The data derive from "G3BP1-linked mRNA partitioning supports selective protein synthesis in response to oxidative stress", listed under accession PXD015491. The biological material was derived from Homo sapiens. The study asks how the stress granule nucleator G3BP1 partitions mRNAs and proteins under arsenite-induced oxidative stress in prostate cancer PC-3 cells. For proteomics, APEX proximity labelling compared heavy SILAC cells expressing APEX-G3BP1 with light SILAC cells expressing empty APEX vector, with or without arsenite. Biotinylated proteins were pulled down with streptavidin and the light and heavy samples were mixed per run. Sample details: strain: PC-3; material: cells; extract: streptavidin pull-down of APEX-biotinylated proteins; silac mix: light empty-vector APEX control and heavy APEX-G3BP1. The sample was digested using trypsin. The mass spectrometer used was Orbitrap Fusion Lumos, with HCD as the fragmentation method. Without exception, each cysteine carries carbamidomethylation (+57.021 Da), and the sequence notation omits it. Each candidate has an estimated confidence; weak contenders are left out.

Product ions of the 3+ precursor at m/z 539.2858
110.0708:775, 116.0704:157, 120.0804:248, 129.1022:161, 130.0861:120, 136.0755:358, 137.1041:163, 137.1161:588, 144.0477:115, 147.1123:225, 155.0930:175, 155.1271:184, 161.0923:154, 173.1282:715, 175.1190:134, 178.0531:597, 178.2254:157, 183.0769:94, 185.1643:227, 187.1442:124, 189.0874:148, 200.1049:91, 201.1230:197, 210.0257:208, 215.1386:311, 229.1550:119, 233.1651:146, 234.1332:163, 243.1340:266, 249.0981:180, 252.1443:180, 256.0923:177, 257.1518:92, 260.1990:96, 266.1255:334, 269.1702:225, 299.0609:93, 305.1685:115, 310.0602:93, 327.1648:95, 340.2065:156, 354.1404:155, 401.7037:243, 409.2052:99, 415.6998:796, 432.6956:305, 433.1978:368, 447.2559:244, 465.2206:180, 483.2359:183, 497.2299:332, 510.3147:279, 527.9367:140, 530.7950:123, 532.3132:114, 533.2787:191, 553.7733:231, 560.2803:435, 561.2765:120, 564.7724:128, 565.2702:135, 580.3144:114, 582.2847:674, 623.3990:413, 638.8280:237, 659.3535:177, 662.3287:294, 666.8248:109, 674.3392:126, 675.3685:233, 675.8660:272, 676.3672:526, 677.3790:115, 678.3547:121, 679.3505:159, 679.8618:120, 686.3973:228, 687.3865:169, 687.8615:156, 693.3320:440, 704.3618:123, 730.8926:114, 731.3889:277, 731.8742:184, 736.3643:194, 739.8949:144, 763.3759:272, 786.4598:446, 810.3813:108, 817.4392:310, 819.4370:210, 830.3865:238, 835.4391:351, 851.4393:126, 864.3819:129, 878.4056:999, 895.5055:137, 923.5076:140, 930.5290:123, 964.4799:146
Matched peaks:
155.1271  y1 +K[+8.0142]
269.1702  y2 +N
340.2065  y3 +A
510.3147  y5 +GL
623.3990  y6 +L
786.4598  y7 +Y
923.5076  y8 +H
675.8660  y12(2+)
739.8949  y13(2+) +Q
266.1255  b2 +HQ
465.2206  b4 +AQ
693.3320  b6 +ID
830.3865  b7 +H
415.6998  b7(2+)
497.2299  b8(2+) +Y
553.7733  b9(2+) +L
582.2847  b10(2+) +G
638.8280  b11(2+) +L
674.3392  b12(2+) +A
137.1161  y1-H2O
252.1443  y2-NH3
730.8926  y13-H2O(2+)
731.3889  y13-NH3(2+)
249.0981  b2-NH3
561.2765  b5-NH3
533.2787  p-H2O(3+)
110.0708  imm. H
136.0755  imm. Y
Ranking: {"HQAQIDHYLGLANK[+8.0142]": 0.99}
Precursor mass error: -0.1 ppm | Explained intensity: 37% | Cleavages seen: 11 of 13 | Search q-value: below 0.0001 | Source protein: Reticulon-4 (RTN4, Q9NQC3) | Protein positions: 1158-1171 | Order not shown by the fragments: A3-Q4, I5-D6